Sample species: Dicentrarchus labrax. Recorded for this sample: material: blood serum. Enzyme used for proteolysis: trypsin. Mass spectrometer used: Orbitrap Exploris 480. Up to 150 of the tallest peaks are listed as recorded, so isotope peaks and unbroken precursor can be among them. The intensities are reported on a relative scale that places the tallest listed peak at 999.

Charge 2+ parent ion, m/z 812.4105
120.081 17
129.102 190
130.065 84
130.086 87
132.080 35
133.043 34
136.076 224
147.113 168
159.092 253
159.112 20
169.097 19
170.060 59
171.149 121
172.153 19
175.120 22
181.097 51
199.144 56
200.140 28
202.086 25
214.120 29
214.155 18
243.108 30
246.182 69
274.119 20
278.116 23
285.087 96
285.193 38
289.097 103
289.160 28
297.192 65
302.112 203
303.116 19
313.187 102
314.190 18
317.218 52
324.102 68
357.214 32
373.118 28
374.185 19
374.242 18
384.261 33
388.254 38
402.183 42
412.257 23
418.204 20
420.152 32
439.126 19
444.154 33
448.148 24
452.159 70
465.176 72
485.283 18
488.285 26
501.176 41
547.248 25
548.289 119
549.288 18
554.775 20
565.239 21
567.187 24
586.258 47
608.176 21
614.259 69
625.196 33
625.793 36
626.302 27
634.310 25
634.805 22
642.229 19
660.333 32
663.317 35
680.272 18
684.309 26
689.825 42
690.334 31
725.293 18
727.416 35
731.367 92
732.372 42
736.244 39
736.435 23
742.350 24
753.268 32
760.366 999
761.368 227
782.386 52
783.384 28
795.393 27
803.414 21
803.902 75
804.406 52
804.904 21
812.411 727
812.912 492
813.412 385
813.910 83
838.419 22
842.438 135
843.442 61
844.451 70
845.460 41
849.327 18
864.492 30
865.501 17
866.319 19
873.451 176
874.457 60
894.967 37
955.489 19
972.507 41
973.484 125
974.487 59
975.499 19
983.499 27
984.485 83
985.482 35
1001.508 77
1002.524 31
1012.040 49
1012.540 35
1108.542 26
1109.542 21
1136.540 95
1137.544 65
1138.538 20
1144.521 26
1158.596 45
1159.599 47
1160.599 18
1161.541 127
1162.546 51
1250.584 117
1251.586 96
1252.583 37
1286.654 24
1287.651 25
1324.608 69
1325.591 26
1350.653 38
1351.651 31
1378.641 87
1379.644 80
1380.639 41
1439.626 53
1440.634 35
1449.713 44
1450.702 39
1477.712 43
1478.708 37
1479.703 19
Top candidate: LSQRLEDMYNQVK
Estimated probability: 99%
Not ruled out: none close
Monoisotopic mass: 1622.8086 Da
Intensity explained: 41%
Bond coverage: 8 of 12
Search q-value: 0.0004
Protein's organism: Dicentrarchus labrax
Neutral mass: 1622.806 Da
Peptide ends: one end was not made by the enzyme
Residues whose order the peaks leave open: L1-R4, L5-E6
Peak assignments: 129.102 = y1-H2O, 130.086 = y1-NH3, 136.076 = imm. Y, 147.113 = y1, 246.182 = y2, 357.214 = y3-NH3, 374.242 = y3, 485.283 = b4, 488.285 = y4, 625.793 = b10^2+, 689.825 = b11^2+, 727.416 = b6, 782.386 = y6, 783.384 = y6 M+1, 803.414 = parent-H2O^2+, 803.902 = parent-NH3^2+, 804.406 = parent-NH3^2+ M+1, 804.904 = parent-NH3^2+ M+2, 812.411 = parent^2+, 812.912 = parent^2+ M+1, 813.412 = parent^2+ M+2, 813.910 = parent^2+ M+3, 842.438 = b7, 843.442 = b7 M+1, 973.484 = b8, 974.487 = b8 M+1, 1108.542 = a9, 1109.542 = a9 M+1, 1136.540 = b9, 1137.544 = b9 M+1, 1138.538 = b9 M+2, 1250.584 = b10, 1251.586 = b10 M+1, 1252.583 = b10 M+2, 1350.653 = a11, 1351.651 = a11 M+1, 1378.641 = b11, 1379.644 = b11 M+1, 1380.639 = b11 M+2, 1449.713 = a12, 1477.712 = b12, 1478.708 = b12 M+1, 1479.703 = b12 M+2